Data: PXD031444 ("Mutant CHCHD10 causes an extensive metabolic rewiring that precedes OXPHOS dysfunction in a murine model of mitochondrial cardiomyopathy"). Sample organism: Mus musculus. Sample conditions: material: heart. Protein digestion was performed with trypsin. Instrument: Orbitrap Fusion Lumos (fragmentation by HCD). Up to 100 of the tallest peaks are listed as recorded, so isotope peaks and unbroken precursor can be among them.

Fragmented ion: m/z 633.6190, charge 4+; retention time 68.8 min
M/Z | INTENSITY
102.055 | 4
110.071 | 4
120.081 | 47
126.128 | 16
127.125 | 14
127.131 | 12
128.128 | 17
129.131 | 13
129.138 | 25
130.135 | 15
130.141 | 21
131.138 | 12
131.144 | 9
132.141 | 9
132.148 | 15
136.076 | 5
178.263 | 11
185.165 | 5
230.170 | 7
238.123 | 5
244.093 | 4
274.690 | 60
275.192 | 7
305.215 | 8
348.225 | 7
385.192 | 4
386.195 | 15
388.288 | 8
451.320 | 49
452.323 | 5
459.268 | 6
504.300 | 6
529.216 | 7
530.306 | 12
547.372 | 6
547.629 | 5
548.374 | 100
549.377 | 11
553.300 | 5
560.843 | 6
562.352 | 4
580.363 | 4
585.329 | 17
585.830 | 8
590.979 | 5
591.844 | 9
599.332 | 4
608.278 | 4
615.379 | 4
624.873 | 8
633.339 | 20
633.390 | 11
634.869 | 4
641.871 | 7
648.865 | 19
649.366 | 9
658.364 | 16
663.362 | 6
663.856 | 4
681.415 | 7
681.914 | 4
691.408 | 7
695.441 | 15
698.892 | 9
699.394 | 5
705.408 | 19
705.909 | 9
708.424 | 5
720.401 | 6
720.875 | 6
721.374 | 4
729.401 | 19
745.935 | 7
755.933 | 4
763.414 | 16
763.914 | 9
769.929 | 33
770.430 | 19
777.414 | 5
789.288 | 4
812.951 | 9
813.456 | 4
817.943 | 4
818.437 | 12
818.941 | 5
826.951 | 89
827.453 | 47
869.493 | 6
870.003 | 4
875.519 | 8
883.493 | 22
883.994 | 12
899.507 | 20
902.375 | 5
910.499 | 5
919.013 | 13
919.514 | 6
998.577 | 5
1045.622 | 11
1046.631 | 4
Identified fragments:
m/z 102.055: imm(E)
m/z 110.071: imm(H)
m/z 120.081: imm(F)
m/z 126.128: reporter ion
m/z 127.125: reporter ion
m/z 127.131: reporter ion
m/z 128.128: reporter ion
m/z 129.131: reporter ion
m/z 129.138: reporter ion
m/z 130.135: reporter ion
m/z 130.141: reporter ion
m/z 131.138: reporter ion
m/z 131.144: reporter ion
m/z 132.141: reporter ion
m/z 132.148: reporter ion
m/z 185.165: a2
m/z 244.093: int. EN
m/z 274.690: y2++
m/z 275.192: y2++ iso1
m/z 305.215: tag ion
m/z 348.225: y3++
m/z 451.320: y1
m/z 452.323: y1 iso1
m/z 548.374: y2
m/z 549.377: y2 iso1
m/z 591.844: b8++
m/z 648.865: b9++
m/z 649.366: b9++ iso1
m/z 663.362: int. DK(tmtpro)D
m/z 695.441: y3
m/z 705.408: b10++
m/z 705.909: b10++ iso1
m/z 769.929: b11++
m/z 770.430: b11++ iso1
m/z 817.943: b12-H2O++
m/z 818.437: b12-NH3++
m/z 818.941: b12-NH3++ iso1
m/z 826.951: b12++
m/z 827.453: b12++ iso1
m/z 875.519: b5
m/z 883.493: b13++
m/z 883.994: b13++ iso1
m/z 910.499: b14-NH3++
m/z 919.013: b14++
m/z 919.514: b14++ iso1
m/z 1045.622: b7
m/z 1046.631: b7 iso1
Top candidate: VIDK(tmtpro)DGIHNLENIAFPK(tmtpro) (prob. 0.99)
Error: +2.5 ppm | Bond coverage: 11 of 16 | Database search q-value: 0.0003 | Source protein: Proteasome subunit beta type-2 (Psmb2, Q9R1P3) | Residues: 182-198 | Organism: Mus musculus | Precursor neutral mass: 2530.447 Da